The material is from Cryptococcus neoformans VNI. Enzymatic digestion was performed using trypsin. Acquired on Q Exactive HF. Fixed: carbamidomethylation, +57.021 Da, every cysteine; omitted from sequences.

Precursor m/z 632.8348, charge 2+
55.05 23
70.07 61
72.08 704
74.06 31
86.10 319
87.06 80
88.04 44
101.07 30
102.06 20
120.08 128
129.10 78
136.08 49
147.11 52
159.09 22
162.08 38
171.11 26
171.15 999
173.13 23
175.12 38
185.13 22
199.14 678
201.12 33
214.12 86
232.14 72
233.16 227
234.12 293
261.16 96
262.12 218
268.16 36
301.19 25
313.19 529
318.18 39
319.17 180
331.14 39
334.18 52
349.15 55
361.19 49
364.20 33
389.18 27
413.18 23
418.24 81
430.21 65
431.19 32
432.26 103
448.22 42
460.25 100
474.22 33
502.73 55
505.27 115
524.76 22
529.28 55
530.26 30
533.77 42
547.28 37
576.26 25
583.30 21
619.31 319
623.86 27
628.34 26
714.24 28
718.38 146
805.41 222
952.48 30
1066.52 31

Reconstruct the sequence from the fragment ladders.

Precursor: m/z 632.8348; charge: 2+; neutral mass: 1263.655 Da.

Reading from the C-terminal end, the y series starts at water plus a proton (19.018):
y1 175.12: +156.10 = R
y2 232.14: +57.02 = G
y3 319.17: +87.03 = S
y4 418.24: +99.07 = V
y5 505.27: +87.03 = S
y6 619.31: +114.04 = N
y7 718.38: +99.07 = V
y8 805.41: +87.03 = S
y9 952.48: +147.07 = F
y10 1066.52: +114.04 = N
MH+ - last y ion: 198.14 = perhaps V + V

b ladder from the N-terminus, baseline proton = 1.007:
b2 199.14: +198.13 = perhaps V + V
b3 313.19: +114.05 = N
b4 460.25: +147.06 = F
b5 547.28: +87.03 = S

These steps get as far as {198.13}NFSVNSVSGR, leaving the gaps open.

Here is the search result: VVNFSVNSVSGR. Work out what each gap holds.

Gap 198.13 -> VV (198.137)
Total: 1263.657 Da calculated, 1263.655 Da from the precursor.

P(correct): 99%
What each peak is: 72.08 imm. V | 87.06 imm. N | 120.08 imm. F | 171.15 a2 | 175.12 y1 | 199.14 b2 | 214.12 int(VN) | 232.14 y2 | 234.12 int(NF-CO) | 262.12 int(NF) | 313.19 b3 | 319.17 y3 | 331.14 int(NFS-H2O) | 334.18 int(FSV) | 349.15 int(NFS) | 361.19 int(VNF) | 418.24 y4 | 432.26 a4 | 448.22 int(VNFS) | 460.25 b4 | 505.27 y5 | 524.76 y10-H2O(2+) | 529.28 b5-H2O | 530.26 b5-NH3 | 533.77 y10(2+) | 547.28 b5 | 583.30 y11(2+) | 619.31 y6 | 628.34 b6-H2O | 718.38 y7 | 805.41 y8 | 952.48 y9 | 1066.52 y10